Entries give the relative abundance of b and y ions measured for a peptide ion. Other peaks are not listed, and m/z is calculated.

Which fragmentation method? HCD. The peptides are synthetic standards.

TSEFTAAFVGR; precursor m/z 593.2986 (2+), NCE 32
> 175.12(700) y(1)
> 189.09(3000) b(2)
> 232.14(1600) y(2)
> 318.13(2099) b(3)
> 331.21(1400) y(3)
> 434.74(100) y(8)^2+
> 465.20(600) b(4)
> 478.28(3401) y(4)
> 549.31(5698) y(5)
> 566.25(100) b(5)
> 620.35(7499) y(6)
> 637.28(100) b(6)
> 721.40(9999) y(7)
> 868.47(7900) y(8)
> 997.51(3701) y(9)
> 1084.54(500) y(10)

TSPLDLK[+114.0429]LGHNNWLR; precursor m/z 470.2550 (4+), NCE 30
> 175.12(1300) y(1)
> 189.09(4399) b(2)
> 286.14(200) b(3)
> 288.20(900) y(2)
> 399.22(400) b(4)
> 420.22(1999) y(6)^2+
> 448.73(2500) y(7)^2+
> 455.59(700) y(10)^3+
> 474.28(1000) y(3)
> 493.93(200) y(11)^3+
> 505.27(4499) y(8)^2+
> 514.25(300) b(5)
> 520.29(300) b(9)^2+
> 563.98(9999) y(13)^3+
> 588.33(1100) y(4)
> 592.99(900) y(14)^3+
> 626.34(3401) y(9)^2+
> 627.33(800) b(6)
> 682.88(2099) y(10)^2+
> 702.37(3000) y(5)
> 740.39(7001) y(11)^2+
> 796.94(4199) y(12)^2+
> 839.43(700) y(6)
> 896.45(2400) y(7)
> 1009.53(1300) y(8)

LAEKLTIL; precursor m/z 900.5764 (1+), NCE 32
> 185.13(2800) b(2)
> 245.19(300) y(2)
> 314.17(3501) b(3)
> 442.27(4699) b(4)
> 555.35(9999) b(5)
> 587.41(1400) y(5)
> 656.40(7499) b(6)
> 716.46(500) y(6)
> 769.48(4799) b(7)
> 787.49(300) y(7)

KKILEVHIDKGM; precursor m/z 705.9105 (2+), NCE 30
> 150.06(638) y(1)
> 207.08(426) y(2)
> 257.20(6597) b(2)
> 335.17(7236) y(3)
> 370.28(6597) b(3)
> 424.77(1489) b(7)^2+
> 450.20(5958) y(4)
> 481.31(851) b(8)^2+
> 483.37(2766) b(4)
> 538.83(5319) b(9)^2+
> 563.29(3618) y(5)
> 577.82(851) y(10)^2+
> 602.87(9999) b(10)^2+
> 612.41(2766) b(5)
> 631.39(5745) b(11)^2+
> 641.86(5319) y(11)^2+
> 700.34(7449) y(6)
> 711.48(4041) b(6)
> 799.41(4254) y(7)
> 848.54(4467) b(7)
> 928.46(3618) y(8)
> 961.62(4467) b(8)
> 1041.54(7023) y(9)
> 1076.65(5745) b(9)
> 1154.62(9147) y(10)
> 1282.72(1702) y(11)

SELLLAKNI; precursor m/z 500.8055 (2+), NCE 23
> 132.10(1500) y(1)
> 217.08(9599) b(2)
> 246.14(1999) y(2)
> 330.17(9301) b(3)
> 374.24(2400) y(3)
> 378.24(100) b(7)^2+
> 392.77(1899) y(7)^2+
> 435.26(900) b(8)^2+
> 443.25(4399) b(4)
> 445.28(6601) y(4)
> 457.29(100) y(8)^2+
> 556.33(1899) b(5)
> 558.36(9999) y(5)
> 627.37(1500) b(6)
> 671.45(7001) y(6)
> 755.47(900) b(7)
> 784.53(5800) y(7)
> 869.51(3200) b(8)

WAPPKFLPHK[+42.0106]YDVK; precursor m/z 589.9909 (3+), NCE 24
> 147.11(300) y(1)
> 246.18(2300) y(2)
> 258.12(1500) b(2)
> 464.75(200) y(7)^2+
> 524.27(100) y(4)
> 622.85(100) b(10)^2+
> 658.87(100) y(10)^2+
> 694.38(200) y(5)
> 707.40(1000) y(11)^2+
> 755.92(9999) y(12)^2+
> 761.90(2099) b(12)^2+
> 791.44(900) y(13)^2+
> 811.43(100) b(13)^2+
> 840.48(100) b(7)
> 928.49(400) y(7)

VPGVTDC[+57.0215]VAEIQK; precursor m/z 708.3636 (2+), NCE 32
> 147.11(1899) y(1)
> 197.13(1200) b(2)
> 254.15(4399) b(3)
> 275.17(1600) y(2)
> 353.22(1200) b(4)
> 388.26(1500) y(3)
> 454.27(100) b(5)
> 481.73(100) y(8)^2+
> 517.30(1000) y(4)
> 569.29(200) b(6)
> 588.34(1600) y(5)
> 610.30(100) y(11)^2+
> 658.83(9999) y(12)^2+
> 687.40(700) y(6)
> 729.32(900) b(7)
> 828.39(600) b(8)
> 847.43(1600) y(7)
> 899.43(500) b(9)
> 962.46(1700) y(8)
> 1028.47(1000) b(10)
> 1063.51(4199) y(9)
> 1141.56(600) b(11)
> 1162.58(700) y(10)
> 1219.60(2500) y(11)
> 1316.65(500) y(12)

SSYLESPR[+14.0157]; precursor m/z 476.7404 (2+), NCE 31
> 175.07(1100) b(2)
> 189.13(600) y(1)
> 286.19(700) y(2)
> 308.18(200) y(5)^2+
> 338.13(1100) b(3)
> 373.22(3401) y(3)
> 389.71(200) y(6)^2+
> 451.22(100) b(4)
> 502.26(9999) y(4)
> 615.35(8700) y(5)
> 778.41(3501) y(6)
> 865.44(200) y(7)

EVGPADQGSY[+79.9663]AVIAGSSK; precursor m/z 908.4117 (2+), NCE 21
> 234.14(400) y(2)
> 321.18(100) y(3)
> 378.20(1500) y(4)
> 449.24(2300) y(5)
> 562.32(1800) y(6)
> 569.26(500) b(6)
> 661.39(200) y(7)
> 697.32(200) b(7)
> 732.43(300) y(8)
> 765.85(3701) y(15)^2+
> 794.36(9999) y(16)^2+
> 975.45(500) y(9)
> 1062.49(200) y(10)
> 1119.51(2099) y(11)
> 1247.57(200) y(12)
> 1254.50(500) b(12)
> 1362.59(1100) y(13)
> 1367.59(600) b(13)
> 1438.62(200) b(14)

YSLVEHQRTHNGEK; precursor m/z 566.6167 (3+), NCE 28
> 147.11(400) y(1)
> 224.11(200) y(4)^2+
> 251.10(2099) b(2)
> 364.19(400) b(3)
> 485.25(700) y(8)^2+
> 553.78(1899) y(9)^2+
> 618.30(4099) y(10)^2+
> 667.83(6498) y(11)^2+
> 685.33(200) y(6)
> 724.37(8998) y(12)^2+
> 767.89(9999) y(13)^2+
> 776.37(1000) b(13)^2+

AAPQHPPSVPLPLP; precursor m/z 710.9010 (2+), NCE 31
> 116.07(6498) y(1)
> 229.15(900) y(2)
> 240.13(1000) b(3)
> 326.21(4699) y(3)
> 491.76(2400) b(10)^2+
> 505.25(2600) b(5)
> 536.34(1100) y(5)
> 548.30(1500) b(11)^2+
> 596.83(1999) b(12)^2+
> 602.30(900) b(6)
> 885.46(5297) b(9)
> 982.51(700) b(10)
> 1095.59(9999) b(11)
> 1305.73(1800) b(13)

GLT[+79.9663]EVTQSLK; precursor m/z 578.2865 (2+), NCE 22
> 147.11(1700) y(1)
> 171.11(1899) b(2)
> 260.20(900) y(2)
> 347.23(1999) y(3)
> 352.13(1700) b(3)
> 475.29(1400) y(4)
> 481.17(1000) b(4)
> 549.78(9999) y(9)^2+
> 576.34(6601) y(5)
> 580.24(1899) b(5)
> 675.40(4299) y(6)
> 804.45(3000) y(7)
> 985.46(3000) y(8)